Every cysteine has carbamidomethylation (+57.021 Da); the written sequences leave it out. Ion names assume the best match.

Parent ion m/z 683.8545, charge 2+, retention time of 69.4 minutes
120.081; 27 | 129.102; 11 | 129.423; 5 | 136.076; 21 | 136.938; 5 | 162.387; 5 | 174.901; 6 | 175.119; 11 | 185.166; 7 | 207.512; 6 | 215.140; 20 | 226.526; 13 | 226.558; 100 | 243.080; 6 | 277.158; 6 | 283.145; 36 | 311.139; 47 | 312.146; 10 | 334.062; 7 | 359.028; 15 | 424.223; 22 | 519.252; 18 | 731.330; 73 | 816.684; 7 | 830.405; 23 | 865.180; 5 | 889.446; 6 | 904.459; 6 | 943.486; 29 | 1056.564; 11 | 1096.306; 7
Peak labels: 731.330 y6; 311.139 b2; 283.145 a2; 943.486 y8; 120.081 Imm-F; 830.405 y7; 424.223 b3; 136.076 Imm-Y; 519.252 y4; 1056.564 y9; 175.119 y1
Top candidate: FYILVPDNETR (prob. 0.99)
Modified residues: none; Monoisotopic mass: 1365.6929 Da; Observed mass: 1365.694 Da; Order not shown by the fragments: F1-Y2, P6-D7, N8-T10

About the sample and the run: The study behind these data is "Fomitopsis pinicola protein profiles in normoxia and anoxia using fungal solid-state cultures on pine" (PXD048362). Source species: Fomitopsis pinicola. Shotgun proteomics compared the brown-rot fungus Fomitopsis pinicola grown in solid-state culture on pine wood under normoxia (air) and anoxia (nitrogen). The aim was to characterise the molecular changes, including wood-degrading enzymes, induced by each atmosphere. Digestion enzyme: trypsin. Source instrument: Orbitrap Exploris 480.